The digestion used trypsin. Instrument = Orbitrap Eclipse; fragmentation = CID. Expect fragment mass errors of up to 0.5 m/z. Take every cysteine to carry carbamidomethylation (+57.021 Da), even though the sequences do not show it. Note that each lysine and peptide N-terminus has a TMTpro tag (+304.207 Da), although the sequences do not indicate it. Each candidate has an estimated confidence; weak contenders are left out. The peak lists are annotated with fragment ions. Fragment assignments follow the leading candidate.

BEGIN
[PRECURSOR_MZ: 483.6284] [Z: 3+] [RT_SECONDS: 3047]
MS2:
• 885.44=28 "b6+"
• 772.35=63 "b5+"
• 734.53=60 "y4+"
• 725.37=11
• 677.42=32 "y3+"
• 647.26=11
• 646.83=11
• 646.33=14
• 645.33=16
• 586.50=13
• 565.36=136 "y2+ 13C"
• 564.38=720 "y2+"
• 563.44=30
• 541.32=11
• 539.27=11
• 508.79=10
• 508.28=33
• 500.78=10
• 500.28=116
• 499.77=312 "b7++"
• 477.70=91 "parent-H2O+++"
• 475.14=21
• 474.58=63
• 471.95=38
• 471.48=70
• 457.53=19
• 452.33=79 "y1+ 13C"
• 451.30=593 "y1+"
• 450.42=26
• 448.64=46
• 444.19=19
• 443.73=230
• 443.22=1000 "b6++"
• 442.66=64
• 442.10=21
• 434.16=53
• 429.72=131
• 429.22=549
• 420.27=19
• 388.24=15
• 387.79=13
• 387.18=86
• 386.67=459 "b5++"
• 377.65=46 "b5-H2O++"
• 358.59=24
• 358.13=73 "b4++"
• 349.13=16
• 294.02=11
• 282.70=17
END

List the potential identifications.
HGSEGILK [very strong]

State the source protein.
succinate-semialdehyde dehydrogenase (NADP(+)) (KY5_4868, A0A291QED9), residues 488 to 495 (shared; other genes: 1).

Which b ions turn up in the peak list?
b4, b5, b6 and b7.

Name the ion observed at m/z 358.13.
Assignment for m/z 358.13: b4++, i.e. the first 4 residues (HGSE), charge 2+.

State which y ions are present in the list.
y1, y2, y3 and y4.